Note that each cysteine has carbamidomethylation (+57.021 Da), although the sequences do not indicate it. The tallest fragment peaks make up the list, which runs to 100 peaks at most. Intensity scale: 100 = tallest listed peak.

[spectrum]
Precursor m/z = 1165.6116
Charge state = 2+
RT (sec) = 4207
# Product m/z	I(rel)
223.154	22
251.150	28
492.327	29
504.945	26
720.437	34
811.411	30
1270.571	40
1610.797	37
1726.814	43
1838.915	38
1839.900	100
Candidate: KLHIIDVQLSDAGEYTCVLR
Chance of being right: 0.60
Alternatives: something else (0.40)
Measured neutral mass: 2329.209 Da
Matched peaks: 223.154 = internal-LH-CO, 251.150 = internal-LH, 492.327 = b(4), 720.437 = b(6), 811.411 = y(6), 1270.571 = y(11), 1610.797 = y(14), 1838.915 = y(16)

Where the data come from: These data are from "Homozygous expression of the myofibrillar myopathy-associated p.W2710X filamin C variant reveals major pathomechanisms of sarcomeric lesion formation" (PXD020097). Sampled organism(s): Mus musculus. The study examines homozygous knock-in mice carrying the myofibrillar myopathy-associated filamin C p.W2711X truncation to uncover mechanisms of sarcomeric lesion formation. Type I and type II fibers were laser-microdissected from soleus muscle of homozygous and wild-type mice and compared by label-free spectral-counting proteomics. Experimental condition: material: soleus muscle fiber sarcoplasm, laser-microdissected; extract: tryptic digest. Protein digestion was performed with trypsin. Instrument = Q Exactive.